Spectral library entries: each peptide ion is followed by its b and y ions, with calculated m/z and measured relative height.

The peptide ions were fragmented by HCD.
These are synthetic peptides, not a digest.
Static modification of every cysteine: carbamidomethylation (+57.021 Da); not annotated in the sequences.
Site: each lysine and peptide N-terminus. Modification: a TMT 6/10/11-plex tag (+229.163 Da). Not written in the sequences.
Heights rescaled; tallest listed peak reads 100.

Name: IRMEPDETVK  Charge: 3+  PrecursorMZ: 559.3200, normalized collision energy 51
1. 250.181=56 = b2^2
2. 315.702=4 = b3^2
3. 343.254=52 = b1
4. 376.276=100 = y1
5. 380.223=24 = b4^2
6. 428.749=10 = b5^2
7. 475.344=37 = y2
8. 486.263=59 = b6^2
9. 499.355=14 = b2
10. 550.784=10 = b7^2
11. 576.392=17 = y3
12. 601.308=4 = b8^2
13. 630.396=7 = b3
14. 705.434=13 = y4
15. 759.438=13 = b4
16. 820.461=6 = y5
17. 856.491=1 = b5
18. 917.514=4 = y6
19. 971.518=27 = b6
20. 1100.561=7 = b7

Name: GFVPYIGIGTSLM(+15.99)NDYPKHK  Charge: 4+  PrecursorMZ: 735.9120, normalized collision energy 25
1. 484.326=17 = y4^2
2. 533.328=33 = b3
3. 603.331=17 = y11^3
4. 622.338=33 = y12^3
5. 660.033=17 = y13^3
6. 679.040=33 = y14^3
7. 680.393=17 = y7^2
8. 716.734=33 = y15^3
9. 753.911=33 = y8^2
10. 793.445=67 = b5
11. 810.453=33 = y9^2
12. 853.969=33 = y10^2
13. 904.492=33 = y11^2
14. 906.529=33 = b6
15. 933.003=100 = y12^2
16. 963.550=67 = b7
17. 1018.056=50 = y14^2
18. 1076.634=17 = b8

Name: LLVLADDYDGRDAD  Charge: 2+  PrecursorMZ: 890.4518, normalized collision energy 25
1. 343.254=35 = b1
2. 456.338=24 = b2
3. 533.231=100 = y5
4. 555.407=53 = b3
5. 668.491=35 = b4
6. 730.901=17 = b11^2
7. 739.528=12 = b5
8. 788.414=55 = b12^2
9. 811.322=62 = y7
10. 823.933=43 = b13^2
11. 854.555=50 = b6
12. 926.349=40 = y8
13. 969.582=60 = b7
14. 1041.376=10 = y9
15. 1112.413=21 = y10
16. 1225.497=24 = y11
17. 1247.672=72 = b9
18. 1324.565=27 = y12
19. 1437.649=17 = y13

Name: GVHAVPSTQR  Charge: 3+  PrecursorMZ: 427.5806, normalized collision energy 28
1. 175.119=3 = y1
2. 262.163=96 = b3^2
3. 294.659=28 = y5^2
4. 297.682=93 = b4^2
5. 347.216=14 = b5^2
6. 386.260=12 = b2
7. 404.225=3 = y3
8. 491.257=9 = y4
9. 523.319=14 = b3
10. 588.310=100 = y5
11. 594.356=19 = b4
12. 687.378=6 = y6
13. 693.424=7 = b5
14. 758.416=4 = y7

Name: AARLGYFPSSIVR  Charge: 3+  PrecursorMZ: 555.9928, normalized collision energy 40
1. 175.119=81 = y1
2. 264.676=16 = b3^2
3. 274.187=8 = y2
4. 301.207=10 = b1
5. 329.698=14 = y6^2
6. 372.244=7 = b2
7. 431.261=18 = b6^2
8. 474.303=8 = y4
9. 504.795=25 = b7^2
10. 528.346=7 = b3
11. 561.336=36 = y5
12. 596.837=29 = b9^2
13. 640.353=72 = b10^2
14. 658.388=100 = y6
15. 683.385=54 = y12^2
16. 696.896=19 = b11^2
17. 746.430=12 = b12^2
18. 805.457=11 = y7
19. 968.520=9 = y8
20. 1025.542=14 = y9
21. 1138.625=10 = y10

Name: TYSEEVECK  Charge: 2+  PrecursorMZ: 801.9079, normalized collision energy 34
1. 331.218=100 = b1
2. 376.276=54 = y1
3. 494.281=47 = b2
4. 536.306=80 = y2
5. 581.313=24 = b3
6. 665.349=48 = y3
7. 710.356=31 = b4
8. 764.417=38 = y4
9. 839.398=50 = b5
10. 893.460=21 = y5
11. 938.467=26 = b6
12. 1022.503=11 = y6
13. 1067.509=24 = b7
14. 1109.535=22 = y7
15. 1227.540=5 = b8
16. 1272.598=17 = y8